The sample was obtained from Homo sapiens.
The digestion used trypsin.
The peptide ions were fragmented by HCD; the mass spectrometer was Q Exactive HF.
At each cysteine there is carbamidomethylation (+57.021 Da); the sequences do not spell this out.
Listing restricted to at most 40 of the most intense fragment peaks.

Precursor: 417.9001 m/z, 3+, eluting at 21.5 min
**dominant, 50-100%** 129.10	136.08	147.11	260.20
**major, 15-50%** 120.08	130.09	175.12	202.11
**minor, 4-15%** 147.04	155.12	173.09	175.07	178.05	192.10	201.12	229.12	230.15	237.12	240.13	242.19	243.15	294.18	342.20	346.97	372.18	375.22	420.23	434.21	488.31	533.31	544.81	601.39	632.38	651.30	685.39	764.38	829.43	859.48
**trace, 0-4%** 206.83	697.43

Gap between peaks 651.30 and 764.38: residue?
The interval measures 113.08 and matches leucine or isoleucine (L/I), residue mass 113.08.

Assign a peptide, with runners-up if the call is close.
YTKEELLDIK (confidence 0.99)

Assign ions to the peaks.
147.11 → y1
260.20 → y2
375.22 → y3
488.31 → y4
601.39 → y5
859.48 → y7
544.81 → y9²⁺
651.30 → b5
764.38 → b6
129.10 → y1-H2O
130.09 → y1-NH3
242.19 → y2-H2O
237.12 → a2
201.12 → int. LD-CO
229.12 → int. LD
230.15 → int. TK
342.20 → int. LLD
372.18 → int. EEL
136.08 → Y immonium

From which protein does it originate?
Eukaryotic translation initiation factor 4E transporter (EIF4ENIF1, Q9NRA8), residues 30 to 39.

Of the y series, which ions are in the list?
y1, y2, y3, y4, y5, y7 and y9.

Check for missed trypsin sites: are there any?
It contains 1, located after K3.

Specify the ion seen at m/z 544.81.
m/z 544.81 is identified as y9²⁺, representing the last 9 residues (TKEELLDIK), charge 2+.